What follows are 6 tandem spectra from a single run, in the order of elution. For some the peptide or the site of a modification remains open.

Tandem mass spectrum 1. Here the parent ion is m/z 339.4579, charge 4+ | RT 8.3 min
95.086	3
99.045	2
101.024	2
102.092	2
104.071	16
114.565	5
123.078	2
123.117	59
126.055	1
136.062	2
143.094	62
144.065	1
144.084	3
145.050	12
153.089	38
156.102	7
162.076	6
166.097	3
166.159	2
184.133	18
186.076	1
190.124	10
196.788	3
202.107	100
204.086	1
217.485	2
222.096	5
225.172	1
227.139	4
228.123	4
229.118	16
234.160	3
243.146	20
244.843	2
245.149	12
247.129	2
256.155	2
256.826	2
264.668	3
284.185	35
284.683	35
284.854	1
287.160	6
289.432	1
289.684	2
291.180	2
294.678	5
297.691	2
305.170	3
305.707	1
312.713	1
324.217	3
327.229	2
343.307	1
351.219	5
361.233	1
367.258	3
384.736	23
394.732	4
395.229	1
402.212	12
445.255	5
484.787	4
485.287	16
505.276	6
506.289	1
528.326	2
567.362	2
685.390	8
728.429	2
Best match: unidentified

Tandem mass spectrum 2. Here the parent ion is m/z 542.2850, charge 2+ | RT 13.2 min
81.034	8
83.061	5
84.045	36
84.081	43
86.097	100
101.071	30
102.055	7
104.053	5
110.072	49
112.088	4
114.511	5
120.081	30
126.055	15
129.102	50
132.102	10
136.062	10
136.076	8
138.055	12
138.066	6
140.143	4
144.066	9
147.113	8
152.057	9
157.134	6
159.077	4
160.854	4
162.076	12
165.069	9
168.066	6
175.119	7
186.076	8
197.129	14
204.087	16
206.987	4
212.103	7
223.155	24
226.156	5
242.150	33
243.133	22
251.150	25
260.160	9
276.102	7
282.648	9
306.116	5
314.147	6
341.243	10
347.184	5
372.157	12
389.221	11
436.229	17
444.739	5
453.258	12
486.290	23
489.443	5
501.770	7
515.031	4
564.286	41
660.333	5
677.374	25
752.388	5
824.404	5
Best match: HINAQIM(ox)QL [99%]
Formula: C46H78N14O14S | Calculated mass: 1082.5543 Da | Explained intensity: 50% | Bonds covered: 6 of 8
Ion assignments: 84.05 imm(Q-NH3) | 86.10 imm(L/I) | 101.07 imm(Q) | 104.05 imm(M) | 110.07 imm(H) | 132.10 y1 | 223.16 a2 | 242.15 y2-H2O | 243.13 y2-NH3 | 251.15 b2 | 260.16 y2 | 282.65 b5++ | 314.15 int NAQ | 347.18 b3-H2O | 436.23 b4 | 564.29 b5 | 677.37 b6 | 824.40 b7

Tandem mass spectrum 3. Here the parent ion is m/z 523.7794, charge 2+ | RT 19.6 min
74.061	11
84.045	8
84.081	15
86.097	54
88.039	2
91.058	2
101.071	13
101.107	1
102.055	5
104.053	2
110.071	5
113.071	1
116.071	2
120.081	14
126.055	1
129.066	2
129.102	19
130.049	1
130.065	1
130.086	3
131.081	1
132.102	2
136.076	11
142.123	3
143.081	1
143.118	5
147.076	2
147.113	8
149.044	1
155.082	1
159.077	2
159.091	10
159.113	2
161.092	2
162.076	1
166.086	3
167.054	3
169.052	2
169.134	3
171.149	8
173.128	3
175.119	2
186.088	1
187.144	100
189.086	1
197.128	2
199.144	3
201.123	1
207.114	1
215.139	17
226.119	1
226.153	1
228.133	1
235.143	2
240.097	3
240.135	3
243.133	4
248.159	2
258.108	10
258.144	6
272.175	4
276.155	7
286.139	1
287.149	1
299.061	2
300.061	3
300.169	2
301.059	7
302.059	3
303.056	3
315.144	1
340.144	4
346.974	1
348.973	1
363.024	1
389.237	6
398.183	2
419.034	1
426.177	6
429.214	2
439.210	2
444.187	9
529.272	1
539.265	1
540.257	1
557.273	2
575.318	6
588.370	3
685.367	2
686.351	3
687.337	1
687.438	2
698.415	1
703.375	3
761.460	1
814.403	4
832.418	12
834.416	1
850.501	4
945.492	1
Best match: TLEQWIEK [99%]
Formula: C48H75N11O15 | Calculated mass: 1045.5444 Da | Explained intensity: 70% | Bonds covered: 7 of 7
Ion assignments: 74.06 a1 | 84.05 imm(E-H2O) | 84.08 imm(K-NH3) | 86.10 imm(L/I) | 101.07 imm(Q) | 101.11 imm(K) | 102.06 imm(E) | 129.10 y1-H2O | 130.09 y1-NH3 | 147.11 y1 | 159.09 imm(W) | 187.14 a2 | 197.13 b2-H2O | 215.14 b2 | 240.10 int EQ-H2O | 243.13 int LE | 258.11 int EQ | 258.14 y2-H2O | 272.18 int WI-CO | 276.16 y2 | 287.15 int QW-CO | 300.17 int WI | 315.14 int QW | 389.24 y3 | 426.18 int EQW-H2O | 429.21 int WIE | 444.19 int EQW | 557.27 int LEQW | 575.32 y4 | 685.37 y5-H2O | 686.35 y5-NH3 | 703.38 y5 | 814.40 y6-H2O | 832.42 y6 | 945.49 y7

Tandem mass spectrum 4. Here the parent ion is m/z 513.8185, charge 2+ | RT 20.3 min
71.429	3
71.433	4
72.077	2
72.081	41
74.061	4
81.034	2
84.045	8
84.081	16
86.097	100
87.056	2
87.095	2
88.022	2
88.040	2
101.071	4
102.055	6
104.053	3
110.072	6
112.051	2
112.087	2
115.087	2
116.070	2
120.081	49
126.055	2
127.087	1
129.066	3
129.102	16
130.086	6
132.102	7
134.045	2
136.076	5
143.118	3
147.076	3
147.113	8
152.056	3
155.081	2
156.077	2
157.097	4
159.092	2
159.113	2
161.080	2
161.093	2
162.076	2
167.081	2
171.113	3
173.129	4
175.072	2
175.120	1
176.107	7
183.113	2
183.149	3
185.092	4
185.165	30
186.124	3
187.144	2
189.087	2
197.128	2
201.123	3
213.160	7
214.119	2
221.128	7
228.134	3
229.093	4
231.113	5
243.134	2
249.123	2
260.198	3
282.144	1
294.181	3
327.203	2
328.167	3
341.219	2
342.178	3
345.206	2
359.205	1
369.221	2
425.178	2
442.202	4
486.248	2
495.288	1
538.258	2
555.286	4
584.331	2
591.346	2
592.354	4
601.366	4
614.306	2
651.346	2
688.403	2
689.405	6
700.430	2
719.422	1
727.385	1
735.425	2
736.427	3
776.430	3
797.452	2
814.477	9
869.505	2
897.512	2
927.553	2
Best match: VINVNNILK [98%]
Formula: C46H83N13O13 | Calculated mass: 1025.6233 Da | Explained intensity: 52% | Bonds covered: 6 of 8
Ion assignments: 72.08 imm(V) | 84.08 imm(K-NH3) | 86.10 imm(L/I) | 87.06 imm(N) | 129.10 y1-H2O | 130.09 y1-NH3 | 147.11 y1 | 185.17 a2 | 186.12 int NV-CO | 213.16 b2 | 214.12 int NV | 228.13 int IN | 229.09 int NN | 260.20 y2 | 327.20 b3 | 341.22 int NIL | 342.18 int NNI | 442.20 int NVNN | 584.33 y5-NH3 | 601.37 y5 | 700.43 y6 | 797.45 y7-NH3 | 814.48 y7 | 927.55 y8

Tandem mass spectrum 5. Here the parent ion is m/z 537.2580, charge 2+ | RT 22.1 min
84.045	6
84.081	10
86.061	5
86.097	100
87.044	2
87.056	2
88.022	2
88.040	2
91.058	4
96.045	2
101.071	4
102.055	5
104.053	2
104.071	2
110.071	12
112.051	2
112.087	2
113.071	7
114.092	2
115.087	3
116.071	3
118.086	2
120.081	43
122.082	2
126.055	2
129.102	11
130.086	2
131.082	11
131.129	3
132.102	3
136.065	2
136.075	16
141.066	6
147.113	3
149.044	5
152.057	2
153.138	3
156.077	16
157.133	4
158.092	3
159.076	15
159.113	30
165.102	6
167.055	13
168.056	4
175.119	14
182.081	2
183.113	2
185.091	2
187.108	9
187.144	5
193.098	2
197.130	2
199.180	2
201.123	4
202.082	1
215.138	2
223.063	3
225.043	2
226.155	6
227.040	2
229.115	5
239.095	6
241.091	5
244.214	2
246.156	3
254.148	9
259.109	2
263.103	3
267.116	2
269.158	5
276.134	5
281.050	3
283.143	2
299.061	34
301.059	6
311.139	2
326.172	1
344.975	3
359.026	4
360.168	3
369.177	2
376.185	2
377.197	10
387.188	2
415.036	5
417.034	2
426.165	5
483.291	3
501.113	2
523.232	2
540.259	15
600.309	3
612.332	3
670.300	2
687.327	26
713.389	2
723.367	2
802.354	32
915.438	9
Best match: GTLDFYMAR [99%]
Formula: C48H72N12O14S | Calculated mass: 1072.5012 Da | Explained intensity: 52% | Bonds covered: 7 of 8
Ion assignments: 86.10 imm(L/I) | 88.04 imm(D) | 104.05 imm(M) | 112.09 imm(R-NH3) | 120.08 imm(F) | 131.08 a2 | 136.08 imm(Y) | 141.07 b2-H2O | 158.09 y1-NH3 | 159.08 b2 | 175.12 y1 | 187.14 int TL-CO | 197.13 int TL-H2O | 215.14 int TL | 246.16 y2 | 254.15 b3-H2O | 263.10 int DF | 283.14 int FY-CO | 311.14 int FY | 360.17 y3-NH3 | 369.18 b4-H2O | 376.19 int LDF | 377.20 y3 | 387.19 b4 | 426.17 int DFY | 523.23 y4-NH3 | 540.26 y4 | 670.30 y5-NH3 | 687.33 y5 | 802.35 y6 | 915.44 y7

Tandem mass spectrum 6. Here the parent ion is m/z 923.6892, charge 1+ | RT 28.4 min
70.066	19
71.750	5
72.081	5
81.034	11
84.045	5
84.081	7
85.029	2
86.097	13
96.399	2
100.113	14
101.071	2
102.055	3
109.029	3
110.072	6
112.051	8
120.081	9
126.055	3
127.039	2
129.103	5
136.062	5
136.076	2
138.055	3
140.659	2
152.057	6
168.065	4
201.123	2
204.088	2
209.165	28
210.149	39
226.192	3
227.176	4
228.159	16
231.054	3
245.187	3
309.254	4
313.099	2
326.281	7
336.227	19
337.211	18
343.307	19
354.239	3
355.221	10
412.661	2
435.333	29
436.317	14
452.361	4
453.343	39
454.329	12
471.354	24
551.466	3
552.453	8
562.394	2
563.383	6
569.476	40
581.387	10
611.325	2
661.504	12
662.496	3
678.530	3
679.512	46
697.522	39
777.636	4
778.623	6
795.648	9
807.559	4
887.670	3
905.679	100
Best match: LLLLLLLL [5%]; alternatively ILILLLLL [5%]; alternatively LLILILLL [5%]; alternatively LILILLLL [5%]; alternatively other [80%]
I/L variants: identical fragment masses.
Ion assignments (top candidate): 86.10 imm(L/I) | 227.18 b2 | 245.19 y2 | 435.33 b4-H2O | 453.34 b4 | 471.35 y4 | 661.50 b6-H2O | 679.51 b6 | 697.52 y6 | 905.68 precursor-H2O

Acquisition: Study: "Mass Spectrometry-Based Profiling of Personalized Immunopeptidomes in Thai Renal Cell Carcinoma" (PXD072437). Derived from Homo sapiens. Sample conditions: material: kidney tumour tissue; clinical group: renal cell carcinoma; extract: HLA class I immunopeptides (W6/32 immunoprecipitation); fraction: 4. The peptides were not produced by a protease digestion step. Spectra from Q Exactive HF.